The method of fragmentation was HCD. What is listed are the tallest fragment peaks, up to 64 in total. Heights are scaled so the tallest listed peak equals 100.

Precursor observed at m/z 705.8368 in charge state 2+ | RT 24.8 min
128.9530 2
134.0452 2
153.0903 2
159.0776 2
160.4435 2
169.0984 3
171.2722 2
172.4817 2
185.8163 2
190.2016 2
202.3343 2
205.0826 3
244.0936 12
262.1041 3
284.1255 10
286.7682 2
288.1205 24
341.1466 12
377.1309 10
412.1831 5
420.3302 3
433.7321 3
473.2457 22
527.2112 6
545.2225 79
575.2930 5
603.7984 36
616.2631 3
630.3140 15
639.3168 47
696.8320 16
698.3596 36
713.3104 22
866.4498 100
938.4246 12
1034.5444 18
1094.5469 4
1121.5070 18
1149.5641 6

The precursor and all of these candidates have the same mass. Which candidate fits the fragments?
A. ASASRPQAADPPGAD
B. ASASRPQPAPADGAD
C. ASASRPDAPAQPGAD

ASASRPQPAPADGAD, listed as B.

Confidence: 0.99
Identified fragments: 134.0452 (y1), 159.0776 (b2), 169.0984 (internal PA), 205.0826 (y2), 244.0936 (y3-H2O), 262.1041 (y3), 284.1255 (internal PAD), 341.1466 (internal PADG), 377.1309 (y4), 412.1831 (internal PADGA), 433.7321 (b9++), 473.2457 (b5), 527.2112 (y6-H2O), 545.2225 (y6), 575.2930 (b12++), 603.7984 (b13++), 616.2631 (y7), 630.3140 (b14-H2O++), 639.3168 (b14++), 696.8320 (p-H2O++), 698.3596 (b7), 713.3104 (y8), 866.4498 (b9), 938.4246 (y10), 1034.5444 (b11), 1149.5641 (b12)